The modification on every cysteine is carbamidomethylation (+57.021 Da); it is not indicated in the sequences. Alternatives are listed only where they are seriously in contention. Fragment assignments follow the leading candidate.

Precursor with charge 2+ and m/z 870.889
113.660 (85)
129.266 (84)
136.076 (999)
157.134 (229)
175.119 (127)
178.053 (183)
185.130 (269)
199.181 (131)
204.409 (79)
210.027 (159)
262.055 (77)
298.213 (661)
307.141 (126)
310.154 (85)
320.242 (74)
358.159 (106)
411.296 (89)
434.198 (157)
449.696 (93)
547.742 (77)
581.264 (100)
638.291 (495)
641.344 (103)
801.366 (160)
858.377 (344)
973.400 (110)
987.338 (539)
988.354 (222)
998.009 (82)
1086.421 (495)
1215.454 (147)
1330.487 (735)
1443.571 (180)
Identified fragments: 310.154 is y3 +GPH, 987.338 is y8, 1086.421 is y9 +V, 1215.454 is y10 +E, 1330.487 is y11 +D, 1443.571 is y12 +I, 185.130 is b2 +AL, 298.213 is b3 +L, 411.296 is b4 +I, 157.134 is a2
Peptide call: ALLIDEVCCQNDGPH (prob. 0.99)
Modifications: only the fixed ones
Chemical formula: C71H113N21O26S2
Theoretical neutral mass: 1739.7607 Da
Cleavages seen: 7 of 14
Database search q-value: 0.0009
Protein: Pumilio homolog 2 (PUM2, Q8TB72)
Residues whose order the peaks leave open: A1-L2, C8-D12, G13-H15

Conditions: Sample source (organism): Homo sapiens. The protease here was trypsin. MS instrument: LTQ Orbitrap Elite. These are deconvoluted peaks, so an ion of higher charge, the precursor included, can appear at its 1+ m/z.